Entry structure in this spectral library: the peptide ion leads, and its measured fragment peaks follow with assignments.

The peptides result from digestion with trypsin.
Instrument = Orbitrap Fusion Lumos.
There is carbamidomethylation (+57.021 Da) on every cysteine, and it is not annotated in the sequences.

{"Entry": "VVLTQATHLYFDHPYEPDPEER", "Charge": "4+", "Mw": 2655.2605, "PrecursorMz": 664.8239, "moz": [157.134,169.133,171.077,171.113,171.149,175.119,178.285,183.150,185.165,187.144,197.129,199.144,201.124,212.103,213.087,213.160,215.139,226.119,230.114,233.129,233.166,239.114,242.114,242.150,251.151,261.124,301.152,304.162,325.188,390.167,513.230,515.286,530.258,534.297,534.802,566.252,570.320,602.247,607.785,625.779,634.328,634.784,635.280,650.333,652.340,658.660,676.311,706.317,742.336,743.001,749.008,765.423,777.364,780.366,782.355,802.363,813.367,814.041,814.378,815.400,820.048,820.383,843.488,847.364,853.388,858.904,871.377,903.903,904.406,908.413,908.903,914.420,928.486,956.446,958.463,959.426,964.939,965.447,972.433,1014.989,1022.951,1034.443,1058.481,1058.974,1067.595,1068.593,1077.496,1078.503,1086.525,1113.991,1123.004,1131.492,1164.473,1190.579,1214.559,1268.541,1327.633,1414.597,1586.708,1587.685], "h": [3,3,4,3,77,14,3,4,8,7,5,33,4,3,3,6,7,3,8,13,3,3,4,3,4,12,4,19,6,15,3,3,100,6,13,15,3,5,4,4,4,3,4,3,7,4,7,3,38,9,3,6,4,4,10,4,3,3,9,4,9,19,5,7,7,6,18,5,9,4,4,3,3,5,3,4,6,9,8,3,10,13,8,14,3,9,6,6,3,5,5,42,5,15,5,7,9,3,4,4], "annotation": ["","","","","a2","y1","","","internal VL-28","internal LT-28","internal LT-18","b2","","internal TQ-18","internal PD","internal VL","internal LT","","internal TQ","internal PY-28","","internal TH","","","internal HL","internal PY","internal TQA","y2","","internal PYE","y4-17","","y4","","","y9^2","","internal PYEPD","","y10-18^2","","y10^2","y10^2 iso1","","","","","","y6","","","","","","y19^3","","","","","","y20^3","y20^3 iso1","","y13^2","","","y7","y14^2","y14^2 iso1","","","","","","","","","","y15^2","","y16^2","y8","y17^2","y17^2 iso1","","","","","","y18-17^2","","y9","","","","","","","",""]}
Confidence in the match: 0.99

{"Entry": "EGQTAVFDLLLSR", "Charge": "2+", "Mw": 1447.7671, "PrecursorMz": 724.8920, "moz": [129.065,129.102,130.065,130.086,136.075,143.118,145.097,147.113,155.081,158.092,159.077,159.091,167.081,169.060,169.096,171.112,173.092,173.128,175.118,183.149,185.091,185.164,186.087,187.071,187.144,197.128,199.108,199.180,201.086,201.123,204.098,204.134,212.103,213.086,213.160,216.097,217.134,227.176,228.133,229.118,230.114,233.165,240.098,245.126,252.097,258.109,261.159,262.150,265.118,269.124,272.162,280.092,283.142,284.123,287.135,294.181,297.119,297.155,315.130,340.160,341.145,342.202,354.139,362.205,363.131,370.170,375.235,376.186,380.157,381.149,383.194,398.167,406.173,416.175,423.197,424.184,441.210,451.193,452.186,461.273,469.203,470.195,475.254,487.214,488.319,568.274,601.404,623.359,707.365,716.429,863.498,902.534,928.431,938.504,962.566,1033.602,1049.589,1116.617,1134.650,1253.681], "h": [8,13,4,3,18,4,4,7,5,3,2,6,3,12,3,4,8,5,17,4,6,4,21,5,3,3,2,5,2,7,4,2,7,7,3,3,3,4,4,4,5,7,2,3,3,3,3,12,3,10,2,3,3,3,6,3,24,3,13,4,3,3,5,3,5,3,16,6,29,7,3,16,4,3,6,5,4,19,8,4,13,4,3,6,12,4,43,3,5,26,100,4,2,4,89,54,4,4,44,3], "annotation": ["","","","","","internal AV-28","internal TA-28","","internal TA-18","y1-17","a2","","","b2-18","","internal AV","internal TA","internal LS-28","y1","","","","internal GQ","b2","","","","internal LL-28","","internal LS","","","internal QT-18","","","","","internal LL","","internal DL","internal QT","","","y2-17","","","","y2","","","internal TAV","","","","a3","","b3-18","","b3","","","internal DLL","","","","","y3","internal FDL","","","","b4-18","","b4","","","","","","","b5-18","","internal VFDL","b5","y4","b6-18","y5","","","y6","y7","","","","y8","y9","","","y10",""]}
Confidence in the match: 0.99